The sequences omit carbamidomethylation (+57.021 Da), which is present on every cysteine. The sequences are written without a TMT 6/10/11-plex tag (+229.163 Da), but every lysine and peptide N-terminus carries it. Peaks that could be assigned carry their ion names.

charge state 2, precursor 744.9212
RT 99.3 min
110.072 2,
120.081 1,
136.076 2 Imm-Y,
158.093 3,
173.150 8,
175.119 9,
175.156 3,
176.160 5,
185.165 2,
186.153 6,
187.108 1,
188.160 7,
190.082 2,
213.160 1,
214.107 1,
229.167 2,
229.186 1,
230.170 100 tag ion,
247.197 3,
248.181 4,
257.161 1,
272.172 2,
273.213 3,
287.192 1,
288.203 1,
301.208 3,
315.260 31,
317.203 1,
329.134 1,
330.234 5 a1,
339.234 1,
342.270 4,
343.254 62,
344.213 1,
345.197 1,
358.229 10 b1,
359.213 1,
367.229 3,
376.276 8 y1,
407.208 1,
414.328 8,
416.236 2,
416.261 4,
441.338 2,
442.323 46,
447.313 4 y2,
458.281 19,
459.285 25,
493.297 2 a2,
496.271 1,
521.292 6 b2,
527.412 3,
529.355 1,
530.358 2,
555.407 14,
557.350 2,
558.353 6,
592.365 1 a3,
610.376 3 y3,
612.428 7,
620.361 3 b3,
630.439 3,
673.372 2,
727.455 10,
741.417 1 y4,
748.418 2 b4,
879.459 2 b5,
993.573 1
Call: QYVQMYAK [90%]
Modifications: only the fixed ones | Calculated monoisotopic mass: 1487.8212 Da | Matched intensity: 30% | Bond coverage: 7 of 7 | Residues the ladder does not order: none

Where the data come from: Source organism: Emiliania huxleyi. The proteins underwent trypsin digestion. The instrument was Q Exactive HF, and the fragmentation method was HCD.